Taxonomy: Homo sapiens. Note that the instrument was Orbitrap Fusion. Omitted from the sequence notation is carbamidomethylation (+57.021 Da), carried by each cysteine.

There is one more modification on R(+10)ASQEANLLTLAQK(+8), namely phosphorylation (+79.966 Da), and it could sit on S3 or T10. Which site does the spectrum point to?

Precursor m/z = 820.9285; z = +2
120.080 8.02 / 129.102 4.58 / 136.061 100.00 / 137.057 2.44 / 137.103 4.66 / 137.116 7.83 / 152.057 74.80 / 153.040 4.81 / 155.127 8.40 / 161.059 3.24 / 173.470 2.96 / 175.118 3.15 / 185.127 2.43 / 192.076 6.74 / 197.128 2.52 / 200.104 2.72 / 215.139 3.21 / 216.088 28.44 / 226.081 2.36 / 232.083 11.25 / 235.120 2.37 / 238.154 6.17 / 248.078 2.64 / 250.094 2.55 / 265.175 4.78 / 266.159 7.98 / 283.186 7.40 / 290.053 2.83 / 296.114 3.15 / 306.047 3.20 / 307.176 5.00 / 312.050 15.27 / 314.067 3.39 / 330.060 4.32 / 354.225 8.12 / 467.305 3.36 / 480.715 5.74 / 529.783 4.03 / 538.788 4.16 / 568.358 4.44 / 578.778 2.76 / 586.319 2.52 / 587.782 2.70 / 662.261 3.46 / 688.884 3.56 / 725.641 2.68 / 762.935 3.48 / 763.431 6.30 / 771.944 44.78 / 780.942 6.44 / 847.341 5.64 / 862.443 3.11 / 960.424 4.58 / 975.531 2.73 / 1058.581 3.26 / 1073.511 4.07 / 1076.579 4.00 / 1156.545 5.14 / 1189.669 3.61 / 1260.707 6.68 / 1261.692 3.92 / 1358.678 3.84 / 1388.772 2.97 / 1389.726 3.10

What is seen for b8++ at 480.715, b7 at 847.341 and b8 at 960.424 fits S3 and does not fit T10. The modification is assigned to S3: R(+10)AS(ph)QEANLLTLAQK(+8).

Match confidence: 0.99
Interpreted peaks:
137.116: y1-H2O
155.127: y1
238.154: b2
265.175: y2-H2O
266.159: y2-NH3
283.186: y2
307.176: b3-H3PO4
354.225: y3
467.305: y4
480.715: b8++
538.788: b10-H3PO4++
568.358: y5
578.778: b10-H2O++
587.782: b10++
662.261: b5
688.884: y13-H3PO4++
771.944: parent-H3PO4++
847.341: b7
862.443: b8-H3PO4
960.424: b8
975.531: b9-H3PO4
1073.511: b9
1076.579: b10-H3PO4
1156.545: b10-H2O
1189.669: b11-H3PO4
1260.707: b12-H3PO4
1261.692: b12-H3PO4 isotope
1358.678: b12
1388.772: b13-H3PO4